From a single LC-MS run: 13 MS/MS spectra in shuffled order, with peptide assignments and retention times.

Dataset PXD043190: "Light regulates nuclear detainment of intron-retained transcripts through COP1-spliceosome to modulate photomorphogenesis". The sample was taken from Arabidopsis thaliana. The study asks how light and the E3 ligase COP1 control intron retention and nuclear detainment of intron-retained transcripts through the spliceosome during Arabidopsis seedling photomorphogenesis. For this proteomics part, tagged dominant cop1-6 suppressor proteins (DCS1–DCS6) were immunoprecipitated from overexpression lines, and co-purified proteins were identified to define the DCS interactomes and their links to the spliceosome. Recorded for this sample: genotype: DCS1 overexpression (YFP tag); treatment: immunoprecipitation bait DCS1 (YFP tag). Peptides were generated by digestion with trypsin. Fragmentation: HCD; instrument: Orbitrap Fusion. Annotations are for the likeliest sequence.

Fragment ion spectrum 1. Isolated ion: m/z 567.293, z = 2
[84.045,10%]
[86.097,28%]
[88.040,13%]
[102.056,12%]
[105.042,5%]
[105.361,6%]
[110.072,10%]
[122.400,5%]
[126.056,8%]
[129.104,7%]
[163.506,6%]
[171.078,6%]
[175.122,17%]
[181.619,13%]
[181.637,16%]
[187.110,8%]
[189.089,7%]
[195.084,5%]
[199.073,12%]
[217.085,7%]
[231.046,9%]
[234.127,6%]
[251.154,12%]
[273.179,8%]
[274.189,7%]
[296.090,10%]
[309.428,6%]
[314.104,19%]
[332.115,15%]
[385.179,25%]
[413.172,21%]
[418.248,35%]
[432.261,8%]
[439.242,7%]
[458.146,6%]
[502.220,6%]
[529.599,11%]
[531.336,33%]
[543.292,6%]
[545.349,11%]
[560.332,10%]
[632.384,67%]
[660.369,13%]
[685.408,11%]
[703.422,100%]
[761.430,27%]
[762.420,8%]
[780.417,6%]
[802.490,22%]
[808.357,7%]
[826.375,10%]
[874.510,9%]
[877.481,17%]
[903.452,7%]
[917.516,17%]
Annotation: 84.045 is imm E-H2O, 86.097 is imm L/I, 88.040 is imm D, 102.056 is a1, 175.122 is y1, 187.110 is internal-SV, 189.089 is a2, 199.073 is b2-H2O, 217.085 is b2, 274.189 is y2, 314.104 is b3-H2O, 332.115 is b3, 413.172 is b4-H2O, 418.248 is y4, 502.220 is b5, 531.336 is y5, 632.384 is y6, 685.408 is y7-H2O, 703.422 is y7, 802.490 is y8, 917.516 is y9
Peptide call: ESDVATIGSVR
ID confidence: near certain
Retention time: 39.9 min

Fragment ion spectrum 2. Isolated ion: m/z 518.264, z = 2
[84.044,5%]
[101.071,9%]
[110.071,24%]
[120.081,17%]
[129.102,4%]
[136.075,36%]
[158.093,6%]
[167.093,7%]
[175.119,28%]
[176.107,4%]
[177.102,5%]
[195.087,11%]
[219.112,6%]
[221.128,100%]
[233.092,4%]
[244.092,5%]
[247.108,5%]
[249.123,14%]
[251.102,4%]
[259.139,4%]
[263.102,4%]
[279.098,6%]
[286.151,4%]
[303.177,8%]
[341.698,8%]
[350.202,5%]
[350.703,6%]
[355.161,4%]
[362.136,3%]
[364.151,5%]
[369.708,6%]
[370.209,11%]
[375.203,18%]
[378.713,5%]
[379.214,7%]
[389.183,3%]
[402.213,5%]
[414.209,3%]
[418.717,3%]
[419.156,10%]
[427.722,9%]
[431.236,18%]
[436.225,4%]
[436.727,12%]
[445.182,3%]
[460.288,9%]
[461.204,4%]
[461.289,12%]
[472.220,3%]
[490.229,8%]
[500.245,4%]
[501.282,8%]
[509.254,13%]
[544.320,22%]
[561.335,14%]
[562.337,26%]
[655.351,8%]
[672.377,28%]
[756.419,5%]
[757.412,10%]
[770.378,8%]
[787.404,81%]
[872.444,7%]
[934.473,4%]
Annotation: 84.044 is imm Q-NH3, 101.071 is imm Q, 120.081 is imm F, 158.093 is y1-NH3, 175.119 is y1, 221.128 is a2, 244.092 is internal-DQ, 249.123 is b2, 263.102 is internal-FD, 286.151 is y2-NH3, 303.177 is y2, 364.151 is b3, 370.209 is internal-QLQ, 414.209 is y3-NH3, 431.236 is y3, 509.254 is precursor-H2O(2+), 544.320 is y4, 655.351 is y5-NH3, 672.377 is y5, 770.378 is y6-NH3, 787.404 is y6, 934.473 is y7
Peptide call: TFDQLQQR
ID confidence: near certain
Retention time: 31.8 min

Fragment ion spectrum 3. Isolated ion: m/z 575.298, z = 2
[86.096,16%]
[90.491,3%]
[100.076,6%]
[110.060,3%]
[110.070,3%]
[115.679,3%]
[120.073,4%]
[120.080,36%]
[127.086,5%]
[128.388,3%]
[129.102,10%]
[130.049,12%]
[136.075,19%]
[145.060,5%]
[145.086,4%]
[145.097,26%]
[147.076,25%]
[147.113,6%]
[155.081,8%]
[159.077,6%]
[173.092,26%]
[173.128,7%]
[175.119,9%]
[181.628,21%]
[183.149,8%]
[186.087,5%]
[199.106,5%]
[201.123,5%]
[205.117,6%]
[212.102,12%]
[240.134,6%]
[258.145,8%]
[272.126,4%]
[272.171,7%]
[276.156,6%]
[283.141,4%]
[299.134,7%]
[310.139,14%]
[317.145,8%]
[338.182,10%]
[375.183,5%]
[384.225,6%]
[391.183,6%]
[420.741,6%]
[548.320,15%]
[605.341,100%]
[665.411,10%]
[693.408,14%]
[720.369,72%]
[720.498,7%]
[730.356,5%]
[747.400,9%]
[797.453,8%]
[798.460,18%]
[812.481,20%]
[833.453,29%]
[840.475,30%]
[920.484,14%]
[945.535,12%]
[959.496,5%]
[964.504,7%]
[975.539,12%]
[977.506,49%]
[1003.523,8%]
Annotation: 86.096 is imm L/I, 136.075 is imm Y, 145.060 is internal-GS, 145.097 is a2, 155.081 is b2-H2O, 159.077 is internal-TG, 173.092 is b2, 173.128 is internal-SL-CO, 201.123 is internal-SL, 212.102 is b3-H2O, 240.134 is internal-GSL-H2O, 258.145 is internal-GSL, 299.134 is b4-H2O, 317.145 is b4, 338.182 is y2, 548.320 is y4, 605.341 is y5, 720.369 is y6, 833.453 is y7, 920.484 is y8, 959.496 is y9-H2O, 977.506 is y9
Peptide call: ATGSLDGPIRY
ID confidence: near certain
Retention time: 55.2 min

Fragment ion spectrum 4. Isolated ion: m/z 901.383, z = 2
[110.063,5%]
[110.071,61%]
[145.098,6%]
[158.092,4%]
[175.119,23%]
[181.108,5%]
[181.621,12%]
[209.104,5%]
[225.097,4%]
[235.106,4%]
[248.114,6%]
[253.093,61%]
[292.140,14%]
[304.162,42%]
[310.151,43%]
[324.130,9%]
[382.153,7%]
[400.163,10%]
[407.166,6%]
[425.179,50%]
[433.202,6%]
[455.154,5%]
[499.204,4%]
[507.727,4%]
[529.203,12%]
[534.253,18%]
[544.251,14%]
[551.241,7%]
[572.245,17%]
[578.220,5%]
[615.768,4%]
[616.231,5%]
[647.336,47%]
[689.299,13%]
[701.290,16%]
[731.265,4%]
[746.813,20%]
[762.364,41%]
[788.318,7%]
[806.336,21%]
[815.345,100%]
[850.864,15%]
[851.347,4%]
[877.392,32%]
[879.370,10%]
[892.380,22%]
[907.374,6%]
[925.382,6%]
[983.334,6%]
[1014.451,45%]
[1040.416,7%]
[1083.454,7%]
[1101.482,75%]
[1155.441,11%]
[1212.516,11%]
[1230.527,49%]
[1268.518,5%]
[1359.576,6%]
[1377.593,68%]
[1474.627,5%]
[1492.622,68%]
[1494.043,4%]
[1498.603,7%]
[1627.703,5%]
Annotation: 110.071 is imm H, 145.098 is a2, 158.092 is y1-NH3, 175.119 is y1, 181.108 is internal-AH-CO, 209.104 is internal-AH, 225.097 is internal-SH, 253.093 is internal-HD, 292.140 is b3-H2O, 304.162 is y2, 310.151 is b3, 324.130 is internal-AHD, 400.163 is internal-HDF, 407.166 is b4-H2O, 425.179 is b4, 433.202 is y3, 455.154 is internal-SHDD, 507.727 is y8(2+), 529.203 is internal-HDFE, 534.253 is y4, 544.251 is a5, 551.241 is y9(2+), 572.245 is b5, 578.220 is b10(2+), 615.768 is y10(2+), 647.336 is y5, 689.299 is y11(2+), 701.290 is b6, 746.813 is y12(2+), 762.364 is y6, 788.318 is b7, 806.336 is y13-H2O(2+), 815.345 is y13(2+), 850.864 is y14(2+), 877.392 is y7, 892.380 is precursor-H2O(2+), 907.374 is b8-H2O, 925.382 is b8, 1014.451 is y8, 1040.416 is b9, 1101.482 is y9, 1155.441 is b10, 1212.516 is y10-H2O, 1230.527 is y10, 1268.518 is b11, 1359.576 is y11-H2O, 1377.593 is y11, 1492.622 is y12, 1498.603 is b13
Peptide call: TAHDFESHDDITEER
ID confidence: near certain
Retention time: 30.1 min

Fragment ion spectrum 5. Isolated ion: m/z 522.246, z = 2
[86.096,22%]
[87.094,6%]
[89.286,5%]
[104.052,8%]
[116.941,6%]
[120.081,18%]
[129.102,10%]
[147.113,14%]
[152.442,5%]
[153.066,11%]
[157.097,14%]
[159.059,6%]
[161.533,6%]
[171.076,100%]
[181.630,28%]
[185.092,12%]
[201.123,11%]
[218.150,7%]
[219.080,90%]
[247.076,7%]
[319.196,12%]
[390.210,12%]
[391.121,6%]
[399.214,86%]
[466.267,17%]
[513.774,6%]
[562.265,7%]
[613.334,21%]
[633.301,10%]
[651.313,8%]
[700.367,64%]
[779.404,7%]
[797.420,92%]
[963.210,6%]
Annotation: 104.052 is imm M, 120.081 is imm F, 129.102 is y1-H2O, 147.113 is y1, 157.097 is internal-PS-CO, 185.092 is internal-PS, 201.123 is y2-NH3, 218.150 is y2, 219.080 is a2, 247.076 is b2, 319.196 is y3, 390.210 is y7-H2O(2+), 399.214 is y7(2+), 466.267 is y4, 613.334 is y5, 651.313 is internal-PSFFTA, 700.367 is y6, 779.404 is y7-H2O, 797.420 is y7
Peptide call: DMPSFFTAK
ID confidence: near certain
Retention time: 81.7 min

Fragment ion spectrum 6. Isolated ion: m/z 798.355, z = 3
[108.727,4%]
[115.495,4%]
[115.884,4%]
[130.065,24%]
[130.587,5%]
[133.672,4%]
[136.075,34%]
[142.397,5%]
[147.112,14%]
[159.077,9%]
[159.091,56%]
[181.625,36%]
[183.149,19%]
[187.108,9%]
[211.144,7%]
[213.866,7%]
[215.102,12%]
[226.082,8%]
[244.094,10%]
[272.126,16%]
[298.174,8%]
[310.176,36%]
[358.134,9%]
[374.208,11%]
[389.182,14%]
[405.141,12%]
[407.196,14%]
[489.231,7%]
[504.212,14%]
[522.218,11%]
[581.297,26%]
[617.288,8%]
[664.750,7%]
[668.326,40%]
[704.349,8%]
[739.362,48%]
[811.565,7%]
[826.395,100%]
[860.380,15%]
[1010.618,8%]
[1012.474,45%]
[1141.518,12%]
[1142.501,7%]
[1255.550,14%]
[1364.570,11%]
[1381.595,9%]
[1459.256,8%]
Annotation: 136.075 is imm Y, 147.112 is y1, 159.077 is internal-SA, 159.091 is imm W, 183.149 is internal-PI-CO, 187.108 is a2, 211.144 is internal-PI, 215.102 is b2, 226.082 is internal-NE-H2O, 244.094 is internal-NE, 272.126 is b3, 298.174 is internal-SPI, 310.176 is y2, 358.134 is internal-NEN, 374.208 is internal-PIY, 504.212 is b5-H2O, 522.218 is b5, 581.297 is y5, 668.326 is y6, 739.362 is y7, 826.395 is y8, 1012.474 is y9, 1141.518 is y10, 1255.550 is y11, 1364.570 is b12-NH3, 1381.595 is b12
Peptide call: VDGYSPIYNENEWSASGDVYK
ID confidence: near certain
Retention time: 88.5 min

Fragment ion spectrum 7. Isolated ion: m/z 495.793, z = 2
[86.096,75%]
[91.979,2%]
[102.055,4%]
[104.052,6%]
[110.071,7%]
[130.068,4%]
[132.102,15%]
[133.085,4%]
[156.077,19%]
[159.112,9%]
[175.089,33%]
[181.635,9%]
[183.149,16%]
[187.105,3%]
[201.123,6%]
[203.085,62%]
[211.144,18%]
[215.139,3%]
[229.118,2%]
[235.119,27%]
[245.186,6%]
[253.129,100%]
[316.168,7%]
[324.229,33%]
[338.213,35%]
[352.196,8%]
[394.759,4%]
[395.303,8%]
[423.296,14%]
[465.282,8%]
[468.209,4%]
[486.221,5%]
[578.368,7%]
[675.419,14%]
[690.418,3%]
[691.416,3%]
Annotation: 86.096 is imm L/I, 104.052 is imm M, 110.071 is imm H, 156.077 is y1, 175.089 is a2, 183.149 is internal-IP-CO, 203.085 is b2, 211.144 is internal-IP, 235.119 is y2-H2O, 253.129 is y2, 316.168 is b3, 324.229 is internal-IPL, 338.213 is y6(2+), 352.196 is y3, 394.759 is y7(2+), 423.296 is internal-PLLV, 465.282 is y4, 578.368 is y5, 675.419 is y6
Peptide call: MAIPLLVPH
ID confidence: near certain
Retention time: 99.0 min

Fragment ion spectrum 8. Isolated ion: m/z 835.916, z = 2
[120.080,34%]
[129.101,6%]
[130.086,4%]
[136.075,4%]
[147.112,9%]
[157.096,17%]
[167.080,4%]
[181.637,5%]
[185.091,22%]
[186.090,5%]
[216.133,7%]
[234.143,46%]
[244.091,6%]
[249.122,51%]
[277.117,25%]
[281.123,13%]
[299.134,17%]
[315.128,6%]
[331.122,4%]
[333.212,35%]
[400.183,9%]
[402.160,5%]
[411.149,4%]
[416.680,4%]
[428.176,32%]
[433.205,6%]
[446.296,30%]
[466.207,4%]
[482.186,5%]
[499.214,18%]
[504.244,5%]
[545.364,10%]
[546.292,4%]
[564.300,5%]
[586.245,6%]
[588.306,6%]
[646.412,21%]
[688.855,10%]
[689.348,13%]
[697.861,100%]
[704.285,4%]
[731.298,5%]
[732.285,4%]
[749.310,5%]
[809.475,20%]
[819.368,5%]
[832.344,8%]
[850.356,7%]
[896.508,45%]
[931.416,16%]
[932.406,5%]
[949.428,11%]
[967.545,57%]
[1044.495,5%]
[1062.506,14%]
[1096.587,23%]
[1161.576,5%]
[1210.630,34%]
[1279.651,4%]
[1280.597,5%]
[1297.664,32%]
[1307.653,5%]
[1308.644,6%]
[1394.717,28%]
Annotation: 120.080 is imm F, 129.101 is y1-H2O, 130.086 is y1-NH3, 136.075 is imm Y, 147.112 is y1, 157.096 is internal-PS-CO, 167.080 is internal-PS-H2O, 185.091 is internal-PS, 216.133 is y2-H2O, 234.143 is y2, 244.091 is internal-NE, 249.122 is a2, 277.117 is b2, 281.123 is internal-PSN-H2O, 299.134 is internal-PSN, 315.128 is internal-NEA, 331.122 is internal-SNE, 333.212 is y3, 402.160 is internal-SNEA, 428.176 is internal-EPSN, 446.296 is y4, 499.214 is internal-PSNEA, 545.364 is y5, 586.245 is internal-PSNEAS, 646.412 is y6, 688.855 is y13-H2O(2+), 689.348 is y13-NH3(2+), 697.861 is y13(2+), 704.285 is b6, 809.475 is y7, 896.508 is y8, 967.545 is y9, 1096.587 is y10, 1210.630 is y11, 1279.651 is y12-H2O, 1297.664 is y12, 1394.717 is y13
Peptide call: FEPSNEASYTVIVSK
ID confidence: near certain
Retention time: 70.8 min

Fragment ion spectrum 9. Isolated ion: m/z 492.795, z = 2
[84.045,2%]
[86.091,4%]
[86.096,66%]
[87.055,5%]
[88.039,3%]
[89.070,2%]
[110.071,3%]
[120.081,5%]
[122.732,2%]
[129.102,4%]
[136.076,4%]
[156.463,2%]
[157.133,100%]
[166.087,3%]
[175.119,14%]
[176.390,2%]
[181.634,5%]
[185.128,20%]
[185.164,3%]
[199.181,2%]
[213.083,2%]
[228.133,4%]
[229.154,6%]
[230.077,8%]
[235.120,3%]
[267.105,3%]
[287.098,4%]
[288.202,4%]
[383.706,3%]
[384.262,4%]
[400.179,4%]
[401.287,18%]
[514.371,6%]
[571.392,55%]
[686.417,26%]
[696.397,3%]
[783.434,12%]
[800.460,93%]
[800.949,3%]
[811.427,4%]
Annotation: 86.096 is imm L/I, 87.055 is imm N, 88.039 is imm D, 157.133 is a2, 175.119 is y1, 185.128 is b2, 228.133 is internal-IN, 230.077 is internal-ND, 287.098 is internal-NDG, 288.202 is y2, 384.262 is y3-NH3, 400.179 is internal-INDG, 401.287 is y3, 514.371 is y4, 571.392 is y5, 686.417 is y6, 783.434 is y7-NH3, 800.460 is y7
Peptide call: AINDGILLR
ID confidence: near certain
Retention time: 63.6 min

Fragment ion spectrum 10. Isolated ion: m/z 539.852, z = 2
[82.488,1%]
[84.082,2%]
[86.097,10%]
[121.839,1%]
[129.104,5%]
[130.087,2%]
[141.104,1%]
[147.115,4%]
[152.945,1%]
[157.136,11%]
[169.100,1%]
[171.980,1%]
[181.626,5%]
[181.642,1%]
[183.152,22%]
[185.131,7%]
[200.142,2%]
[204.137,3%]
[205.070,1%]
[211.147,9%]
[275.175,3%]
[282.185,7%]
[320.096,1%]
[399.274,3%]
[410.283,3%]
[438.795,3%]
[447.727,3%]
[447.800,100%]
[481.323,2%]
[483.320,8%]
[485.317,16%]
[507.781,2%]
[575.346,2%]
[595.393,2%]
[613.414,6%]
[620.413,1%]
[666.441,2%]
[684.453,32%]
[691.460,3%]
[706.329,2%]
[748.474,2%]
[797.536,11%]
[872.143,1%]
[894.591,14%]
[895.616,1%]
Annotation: 84.082 is imm K-NH3, 86.097 is imm L/I, 129.104 is y1-H2O, 130.087 is y1-NH3, 141.104 is internal-AP-CO, 147.115 is y1, 157.136 is a2, 169.100 is internal-AP, 183.152 is internal-PI-CO, 185.131 is b2, 200.142 is internal-AK, 204.137 is y2, 211.147 is internal-PI, 275.175 is y3, 282.185 is b3, 399.274 is y8(2+), 410.283 is internal-PIAK, 447.800 is y9(2+), 483.320 is y10(2+), 485.317 is y5, 613.414 is y6, 684.453 is y7, 691.460 is b7, 797.536 is y8, 894.591 is y9
Peptide call: LAPIAKPLAGK
ID confidence: near certain
Retention time: 36.6 min

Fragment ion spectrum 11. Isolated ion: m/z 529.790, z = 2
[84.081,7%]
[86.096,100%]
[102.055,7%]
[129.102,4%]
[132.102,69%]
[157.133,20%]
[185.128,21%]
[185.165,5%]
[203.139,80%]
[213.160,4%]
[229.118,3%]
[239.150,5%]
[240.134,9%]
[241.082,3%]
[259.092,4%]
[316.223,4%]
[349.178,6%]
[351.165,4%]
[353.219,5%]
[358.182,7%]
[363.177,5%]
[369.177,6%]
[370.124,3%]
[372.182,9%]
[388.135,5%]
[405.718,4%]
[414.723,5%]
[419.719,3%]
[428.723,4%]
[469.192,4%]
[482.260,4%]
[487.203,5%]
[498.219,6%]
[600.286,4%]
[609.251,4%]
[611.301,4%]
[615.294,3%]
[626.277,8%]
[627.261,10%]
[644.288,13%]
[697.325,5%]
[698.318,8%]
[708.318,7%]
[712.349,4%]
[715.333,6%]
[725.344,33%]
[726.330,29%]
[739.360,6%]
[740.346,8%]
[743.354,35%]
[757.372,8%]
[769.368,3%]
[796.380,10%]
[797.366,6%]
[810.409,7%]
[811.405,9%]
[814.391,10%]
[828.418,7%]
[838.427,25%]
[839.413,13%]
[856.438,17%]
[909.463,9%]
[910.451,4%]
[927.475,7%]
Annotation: 84.081 is imm K-NH3, 86.096 is imm L/I, 102.055 is imm E, 132.102 is y1, 185.128 is y2-H2O, 185.165 is internal-VL-CO, 203.139 is y2, 213.160 is internal-VL, 229.118 is internal-EV, 239.150 is b2-H2O, 240.134 is b2-NH3, 241.082 is internal-EE-H2O, 259.092 is internal-EE, 316.223 is y3, 363.177 is b6-H2O(2+), 369.177 is b3-NH3, 370.124 is internal-EEE-H2O, 372.182 is b6(2+), 388.135 is internal-EEE, 419.719 is b7-H2O(2+), 428.723 is b7(2+), 487.203 is internal-EEEV, 498.219 is b4-NH3, 626.277 is b5-H2O, 627.261 is b5-NH3, 644.288 is b5, 725.344 is b6-H2O, 726.330 is b6-NH3, 743.354 is b6, 838.427 is b7-H2O, 839.413 is b7-NH3, 856.438 is b7, 909.463 is b8-H2O, 910.451 is b8-NH3, 927.475 is b8
Peptide call: QKEEEVLAL
ID confidence: near certain
Retention time: 59.8 min

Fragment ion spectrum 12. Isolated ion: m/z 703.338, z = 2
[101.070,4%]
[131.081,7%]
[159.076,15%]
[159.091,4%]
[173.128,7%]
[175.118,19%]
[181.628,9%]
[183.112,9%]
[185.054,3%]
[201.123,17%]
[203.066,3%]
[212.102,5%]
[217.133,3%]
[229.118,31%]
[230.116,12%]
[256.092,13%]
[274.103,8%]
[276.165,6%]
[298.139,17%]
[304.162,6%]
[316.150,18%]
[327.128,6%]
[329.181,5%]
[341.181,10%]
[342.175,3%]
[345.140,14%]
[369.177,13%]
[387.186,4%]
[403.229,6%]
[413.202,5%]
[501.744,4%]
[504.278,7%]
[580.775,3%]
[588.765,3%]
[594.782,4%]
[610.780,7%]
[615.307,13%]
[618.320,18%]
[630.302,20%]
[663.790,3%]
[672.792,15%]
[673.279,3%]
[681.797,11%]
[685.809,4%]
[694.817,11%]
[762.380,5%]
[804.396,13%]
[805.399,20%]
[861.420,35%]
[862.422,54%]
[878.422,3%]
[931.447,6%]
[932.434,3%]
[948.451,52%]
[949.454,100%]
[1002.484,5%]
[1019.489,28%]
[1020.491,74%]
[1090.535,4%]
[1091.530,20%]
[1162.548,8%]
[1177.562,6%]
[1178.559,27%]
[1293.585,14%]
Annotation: 159.091 is imm W, 175.118 is y1, 201.123 is a2, 229.118 is b2, 256.092 is internal-DSA-H2O, 274.103 is internal-DSA, 298.139 is b3-H2O, 304.162 is y2, 316.150 is b3, 345.140 is internal-DSAA, 369.177 is b4-H2O, 387.186 is b4, 403.229 is y3, 504.278 is y4, 580.775 is y11-NH3(2+), 618.320 is y5, 804.396 is y6, 861.420 is y7, 948.451 is y8, 1019.489 is y9, 1090.535 is y10, 1177.562 is y11
Peptide call: LDSAASGWNTVER
ID confidence: near certain
Retention time: 51.0 min

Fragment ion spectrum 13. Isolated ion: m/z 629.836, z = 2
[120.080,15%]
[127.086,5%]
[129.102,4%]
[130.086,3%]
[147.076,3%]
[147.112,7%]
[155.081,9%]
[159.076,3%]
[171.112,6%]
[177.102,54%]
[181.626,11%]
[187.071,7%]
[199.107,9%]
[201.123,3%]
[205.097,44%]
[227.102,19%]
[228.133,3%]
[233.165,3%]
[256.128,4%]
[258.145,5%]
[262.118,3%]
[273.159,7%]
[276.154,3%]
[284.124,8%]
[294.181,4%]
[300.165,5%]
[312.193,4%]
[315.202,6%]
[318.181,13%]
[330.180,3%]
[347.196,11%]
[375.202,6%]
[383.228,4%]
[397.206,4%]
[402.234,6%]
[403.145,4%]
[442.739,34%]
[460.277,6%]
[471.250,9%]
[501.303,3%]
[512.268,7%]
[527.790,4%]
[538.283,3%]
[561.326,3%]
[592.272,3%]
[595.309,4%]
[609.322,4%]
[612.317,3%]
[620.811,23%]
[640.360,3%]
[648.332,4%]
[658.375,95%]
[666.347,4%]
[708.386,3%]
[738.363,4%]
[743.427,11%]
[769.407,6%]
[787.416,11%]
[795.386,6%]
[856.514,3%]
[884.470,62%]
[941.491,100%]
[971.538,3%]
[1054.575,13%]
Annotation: 120.080 is imm F, 127.086 is internal-GP-CO, 129.102 is y1-H2O, 130.086 is y1-NH3, 147.112 is y1, 155.081 is internal-GP, 171.112 is internal-LG, 177.102 is a2, 199.107 is internal-PT, 205.097 is b2, 227.102 is internal-PE, 258.145 is y2-H2O, 276.154 is y2, 284.124 is internal-GPE, 294.181 is internal-PTL-H2O, 312.193 is internal-PTL, 318.181 is b3, 347.196 is y3, 375.202 is b4, 383.228 is internal-PTLA, 397.206 is internal-LGPE, 442.739 is y8(2+), 460.277 is y4, 471.250 is y9(2+), 512.268 is internal-PTLAE, 527.790 is y10(2+), 538.283 is internal-PEPTL, 561.326 is y5, 609.322 is internal-PEPTLA, 640.360 is y6-H2O, 658.375 is y6, 769.407 is y7-H2O, 787.416 is y7, 884.470 is y8, 941.491 is y9, 1054.575 is y10
Peptide call: GFLGPEPTLAEK
ID confidence: near certain
Retention time: 72.1 min